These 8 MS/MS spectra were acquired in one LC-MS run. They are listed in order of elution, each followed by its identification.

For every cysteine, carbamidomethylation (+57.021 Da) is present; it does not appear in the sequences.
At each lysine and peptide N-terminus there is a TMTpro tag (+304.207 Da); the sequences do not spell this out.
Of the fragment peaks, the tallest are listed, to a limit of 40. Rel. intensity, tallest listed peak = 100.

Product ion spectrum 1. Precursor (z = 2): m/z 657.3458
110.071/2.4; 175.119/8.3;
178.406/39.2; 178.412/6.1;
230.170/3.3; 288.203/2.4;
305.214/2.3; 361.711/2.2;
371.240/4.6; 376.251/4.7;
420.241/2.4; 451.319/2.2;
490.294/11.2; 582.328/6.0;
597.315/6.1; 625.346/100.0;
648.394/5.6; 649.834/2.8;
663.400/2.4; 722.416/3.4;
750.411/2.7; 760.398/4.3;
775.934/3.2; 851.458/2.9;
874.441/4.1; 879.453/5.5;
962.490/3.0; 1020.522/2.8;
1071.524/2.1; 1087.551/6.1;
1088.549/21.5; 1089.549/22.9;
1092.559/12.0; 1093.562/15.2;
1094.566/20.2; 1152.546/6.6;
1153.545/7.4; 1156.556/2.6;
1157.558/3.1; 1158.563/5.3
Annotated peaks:
- y1+, 175.12
- y2+, 288.20
- intact tag, 305.21
- y3-CH4SO+, 371.24
- b1+, 376.25
- b2+, 490.29
- precursor-CH4SO++, 625.35
- a4+, 722.42
- b4+, 750.41
- y6-CH4SO+, 760.40
- a5+, 851.46
- y7-CH4SO+, 874.44
- b5+, 879.45
- b6-CH4SO+, 962.49
Proposed sequence: ANPYEM[Oxidation]IR
Confidence in the match: high, 90%
Explained intensity: 43%

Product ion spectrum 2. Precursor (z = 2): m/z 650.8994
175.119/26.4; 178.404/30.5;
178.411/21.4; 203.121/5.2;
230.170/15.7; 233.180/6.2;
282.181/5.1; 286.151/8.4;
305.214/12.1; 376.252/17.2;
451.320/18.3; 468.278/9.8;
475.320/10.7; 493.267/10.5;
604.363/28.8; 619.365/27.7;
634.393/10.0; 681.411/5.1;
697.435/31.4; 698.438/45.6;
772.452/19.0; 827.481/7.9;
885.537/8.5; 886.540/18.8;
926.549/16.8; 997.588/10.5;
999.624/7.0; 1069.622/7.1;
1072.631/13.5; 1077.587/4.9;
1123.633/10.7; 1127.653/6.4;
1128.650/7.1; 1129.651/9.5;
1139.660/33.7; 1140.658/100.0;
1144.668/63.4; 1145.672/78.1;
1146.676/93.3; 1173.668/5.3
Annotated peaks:
- y1+, 175.12
- y2-NH3+, 286.15
- intact tag, 305.21
- b1+, 376.25
- b2+, 475.32
- b3+, 604.36
- y6+, 697.44
- b5+, 772.45
- b6+, 885.54
Proposed sequence: AVEPALLQR
Confidence in the match: very high, 99%
Explained intensity: 19%

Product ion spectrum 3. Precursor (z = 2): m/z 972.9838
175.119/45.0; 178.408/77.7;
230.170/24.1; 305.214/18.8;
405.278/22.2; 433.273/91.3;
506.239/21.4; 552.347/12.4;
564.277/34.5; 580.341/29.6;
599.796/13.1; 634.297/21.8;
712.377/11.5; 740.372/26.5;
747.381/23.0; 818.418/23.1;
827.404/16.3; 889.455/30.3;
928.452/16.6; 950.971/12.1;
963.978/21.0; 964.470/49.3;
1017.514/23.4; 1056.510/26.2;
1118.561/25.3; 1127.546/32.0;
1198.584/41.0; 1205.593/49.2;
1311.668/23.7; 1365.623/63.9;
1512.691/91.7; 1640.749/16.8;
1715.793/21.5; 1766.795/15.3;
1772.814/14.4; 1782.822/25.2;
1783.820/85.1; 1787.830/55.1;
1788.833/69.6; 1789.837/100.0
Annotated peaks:
- y1+, 175.12
- intact tag, 305.21
- a1+, 405.28
- b1+, 433.27
- y4+, 506.24
- a2+, 552.35
- b2+, 580.34
- y5+, 634.30
- a3+, 712.38
- b3+, 740.37
- y6+, 747.38
- y7+, 818.42
- b4+, 827.40
- y8+, 889.46
- b5+, 928.45
- precursor-H2O++, 963.98
- precursor-NH3++, 964.47
- y9+, 1017.51
- b6+, 1056.51
- y10+, 1118.56
- b7+, 1127.55
- b8+, 1198.58
- y11+, 1205.59
- b9+, 1311.67
- y12+, 1365.62
- y13+, 1512.69
Proposed sequence: QFCSTQAALQAMER
Confidence in the match: very high, 99%
Explained intensity: 60%

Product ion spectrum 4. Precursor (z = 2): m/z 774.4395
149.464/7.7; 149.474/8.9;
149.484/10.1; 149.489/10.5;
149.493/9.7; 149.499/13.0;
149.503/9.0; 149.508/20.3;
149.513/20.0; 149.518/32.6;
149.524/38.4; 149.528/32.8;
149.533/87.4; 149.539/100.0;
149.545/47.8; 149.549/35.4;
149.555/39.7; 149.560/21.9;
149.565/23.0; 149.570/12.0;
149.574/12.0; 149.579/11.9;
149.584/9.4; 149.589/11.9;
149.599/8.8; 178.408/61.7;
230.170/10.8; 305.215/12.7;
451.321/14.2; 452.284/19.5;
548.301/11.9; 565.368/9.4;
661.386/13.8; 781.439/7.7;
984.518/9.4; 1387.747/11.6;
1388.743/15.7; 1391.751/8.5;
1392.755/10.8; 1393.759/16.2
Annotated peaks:
- intact tag, 305.22
- y1+, 451.32
- b1+, 452.28
- b2+, 565.37
Proposed sequence: FIQMGSEK
Confidence in the match: high, 90%
Explained intensity: 6%

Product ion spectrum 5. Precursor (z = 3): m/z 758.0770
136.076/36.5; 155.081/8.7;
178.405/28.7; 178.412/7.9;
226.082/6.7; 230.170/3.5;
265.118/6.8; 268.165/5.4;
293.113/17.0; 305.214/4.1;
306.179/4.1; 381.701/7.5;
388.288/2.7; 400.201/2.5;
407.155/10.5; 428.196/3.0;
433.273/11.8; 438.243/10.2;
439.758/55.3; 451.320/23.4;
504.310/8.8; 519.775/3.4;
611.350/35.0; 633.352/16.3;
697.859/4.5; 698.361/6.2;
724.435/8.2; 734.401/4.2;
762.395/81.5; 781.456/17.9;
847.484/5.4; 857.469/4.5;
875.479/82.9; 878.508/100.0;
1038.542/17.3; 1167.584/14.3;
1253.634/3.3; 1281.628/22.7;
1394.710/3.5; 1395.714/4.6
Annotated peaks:
- imm. Y, 136.08
- int PG, 155.08
- int YE-CO, 265.12
- int IPG, 268.17
- int YE, 293.11
- intact tag, 305.21
- y2++, 306.18
- int YEN, 407.16
- int PGLC, 428.20
- b1+, 433.27
- y5++, 439.76
- y1+, 451.32
- b2+, 504.31
- y2+, 611.35
- b3+, 633.35
- y3+, 724.44
- a4+, 734.40
- b4+, 762.40
- y4+, 781.46
- a5+, 847.48
- b5-H2O+, 857.47
- b5+, 875.48
- y5+, 878.51
- b6+, 1038.54
- b7+, 1167.58
- a8+, 1253.63
- b8+, 1281.63
- b9+, 1394.71
- b9+ isotope, 1395.71
Proposed sequence: QAEEIYENIPGLCK
Confidence in the match: very high, 99%
Explained intensity: 88%

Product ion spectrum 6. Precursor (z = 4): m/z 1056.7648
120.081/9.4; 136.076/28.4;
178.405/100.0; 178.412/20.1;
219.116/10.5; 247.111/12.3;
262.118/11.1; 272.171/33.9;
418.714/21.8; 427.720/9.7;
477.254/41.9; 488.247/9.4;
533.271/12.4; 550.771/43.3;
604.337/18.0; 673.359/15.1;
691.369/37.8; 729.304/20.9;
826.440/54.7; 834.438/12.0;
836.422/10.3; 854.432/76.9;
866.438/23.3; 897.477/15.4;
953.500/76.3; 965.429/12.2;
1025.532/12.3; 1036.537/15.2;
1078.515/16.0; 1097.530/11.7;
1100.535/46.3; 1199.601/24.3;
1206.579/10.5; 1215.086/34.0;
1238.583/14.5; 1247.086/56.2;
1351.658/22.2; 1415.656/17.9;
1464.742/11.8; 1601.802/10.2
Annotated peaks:
- imm. F, 120.08
- imm. Y, 136.08
- int VM[Oxidation]-CO, 219.12
- int VM[Oxidation], 247.11
- int FN, 262.12
- y2+, 272.17
- y4+, 488.25
- b3+, 604.34
- b4-H2O+, 673.36
- b4+, 691.37
- y7+, 826.44
- b5-H2O+, 836.42
- b5+, 854.43
- y8+, 897.48
- b6+, 953.50
- y9+, 1025.53
- b7-CH4SO+, 1036.54
- y20++, 1097.53
- b7+, 1100.54
- b8+, 1199.60
- y23-CH4SO++, 1215.09
- y23-NH3++, 1238.58
- y23++, 1247.09
- y12-CH4SO+, 1351.66
- y12+, 1415.66
- y13-CH4SO+, 1464.74
- y14-CH4SO+, 1601.80
Proposed sequence: NANSYVM[Oxidation]VGTFNLPSDGSAVDVHINM[Oxidation]EQAPIQSEPR
Confidence in the match: high, 90%
Explained intensity: 67%

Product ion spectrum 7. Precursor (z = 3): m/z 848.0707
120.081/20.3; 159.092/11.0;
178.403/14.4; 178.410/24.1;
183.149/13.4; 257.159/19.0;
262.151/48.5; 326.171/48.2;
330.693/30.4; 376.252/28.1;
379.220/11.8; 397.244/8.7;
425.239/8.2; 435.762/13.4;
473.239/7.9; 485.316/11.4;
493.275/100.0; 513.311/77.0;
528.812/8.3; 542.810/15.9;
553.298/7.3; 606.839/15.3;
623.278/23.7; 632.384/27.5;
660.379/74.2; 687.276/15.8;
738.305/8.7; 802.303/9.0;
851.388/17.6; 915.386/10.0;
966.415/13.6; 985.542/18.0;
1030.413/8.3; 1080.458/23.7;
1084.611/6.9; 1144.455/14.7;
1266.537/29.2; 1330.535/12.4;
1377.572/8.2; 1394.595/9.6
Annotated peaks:
- imm. F, 120.08
- imm. W, 159.09
- b2++, 257.16
- y2+, 262.15
- int PLD, 326.17
- b3++, 330.69
- b1+, 376.25
- b4++, 379.22
- int PLDV, 425.24
- b5++, 435.76
- int FPLD, 473.24
- a2+, 485.32
- b6++, 493.28
- b2+, 513.31
- b7++, 542.81
- int PLDVQ, 553.30
- b8++, 606.84
- y5-CH4SO+, 623.28
- a3+, 632.38
- b3+, 660.38
- y5+, 687.28
- y6-CH4SO+, 738.31
- y6+, 802.30
- y7-CH4SO+, 851.39
- y7+, 915.39
- y8-CH4SO+, 966.42
- b6+, 985.54
- y8+, 1030.41
- y9-CH4SO+, 1080.46
- b7+, 1084.61
- y9+, 1144.46
- y10-CH4SO+, 1266.54
- y10+, 1330.54
- y11-CH4SO+, 1394.60
Proposed sequence: AHFPLDVQWNDLDYM[Oxidation]DSR
Confidence in the match: very high, 99%
Explained intensity: 91%

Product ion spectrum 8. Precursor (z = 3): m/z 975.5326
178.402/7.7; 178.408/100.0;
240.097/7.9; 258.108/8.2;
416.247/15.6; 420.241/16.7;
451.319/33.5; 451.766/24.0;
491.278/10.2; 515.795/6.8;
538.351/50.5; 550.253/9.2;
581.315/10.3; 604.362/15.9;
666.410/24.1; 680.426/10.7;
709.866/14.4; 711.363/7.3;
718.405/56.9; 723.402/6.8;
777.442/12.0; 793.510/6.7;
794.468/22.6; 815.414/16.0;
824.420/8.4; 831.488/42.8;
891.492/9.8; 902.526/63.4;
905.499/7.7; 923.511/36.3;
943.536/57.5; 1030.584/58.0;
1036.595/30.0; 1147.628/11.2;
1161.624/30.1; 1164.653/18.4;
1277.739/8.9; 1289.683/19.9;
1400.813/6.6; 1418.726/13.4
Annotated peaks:
- int QE-H2O, 240.10
- int QE, 258.11
- b1+, 420.24
- y1+, 451.32
- b2+, 491.28
- y2+, 538.35
- b3+, 604.36
- y3+, 666.41
- b4+, 718.41
- y4-NH3+, 777.44
- y4+, 794.47
- b5+, 831.49
- b6+, 902.53
- y5-H2O+, 905.50
- y5+, 923.51
- b7+, 1030.58
- y6+, 1036.60
- y7-NH3+, 1147.63
- b8+, 1161.62
- y7+, 1164.65
- y8+, 1277.74
- b9+, 1289.68
- b10+, 1418.73
Proposed sequence: DALNLAQMQEQTLQLEQQSK
Confidence in the match: high, 90%
Explained intensity: 65%

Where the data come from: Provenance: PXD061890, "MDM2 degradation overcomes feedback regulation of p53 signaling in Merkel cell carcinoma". Origin (species): Homo sapiens. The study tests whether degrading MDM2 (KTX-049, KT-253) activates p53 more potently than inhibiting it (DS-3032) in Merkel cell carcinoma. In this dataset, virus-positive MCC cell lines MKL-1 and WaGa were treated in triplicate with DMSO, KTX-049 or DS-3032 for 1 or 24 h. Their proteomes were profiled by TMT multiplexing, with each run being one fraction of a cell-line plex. Digestion protease: trypsin. Setup: Orbitrap Fusion Lumos, HCD.